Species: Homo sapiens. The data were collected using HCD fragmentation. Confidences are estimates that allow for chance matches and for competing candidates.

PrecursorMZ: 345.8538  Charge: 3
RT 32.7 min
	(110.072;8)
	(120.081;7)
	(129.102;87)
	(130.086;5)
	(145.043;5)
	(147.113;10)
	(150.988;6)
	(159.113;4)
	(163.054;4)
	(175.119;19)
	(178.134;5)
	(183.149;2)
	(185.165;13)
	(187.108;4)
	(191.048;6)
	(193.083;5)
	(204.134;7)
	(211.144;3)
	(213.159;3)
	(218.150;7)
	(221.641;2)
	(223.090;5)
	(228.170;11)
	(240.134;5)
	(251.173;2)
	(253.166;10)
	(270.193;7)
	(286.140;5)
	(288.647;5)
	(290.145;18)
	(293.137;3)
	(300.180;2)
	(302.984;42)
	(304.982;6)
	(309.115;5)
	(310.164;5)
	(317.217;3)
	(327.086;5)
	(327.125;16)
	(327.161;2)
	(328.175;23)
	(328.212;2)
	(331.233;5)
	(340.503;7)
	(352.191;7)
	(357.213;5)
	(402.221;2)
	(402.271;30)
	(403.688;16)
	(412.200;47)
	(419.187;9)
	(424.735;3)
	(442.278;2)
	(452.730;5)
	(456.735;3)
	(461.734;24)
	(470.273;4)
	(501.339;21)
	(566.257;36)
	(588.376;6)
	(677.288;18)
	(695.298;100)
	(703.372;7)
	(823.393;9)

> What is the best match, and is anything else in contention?
IVKEFEDR
Confidence: 99%

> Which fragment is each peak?
immonium F = 120.081; y1 = 175.119; a2 = 185.165; b2 = 213.159; int(VK) = 228.170; y2 = 290.145; b5-H2O^2 = 300.180; int(VKE) = 357.213; y6-NH3^2 = 403.688; y6^2 = 412.200; y3 = 419.187; y7-H2O^2 = 452.730; y7^2 = 461.734; y4 = 566.257; y5-H2O = 677.288; y5 = 695.298; y6 = 823.393

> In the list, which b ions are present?
b2.

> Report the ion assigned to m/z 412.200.
The ion y6^2 gives the peak at m/z 412.200; it corresponds to the last 6 residues (KEFEDR), charge 2+.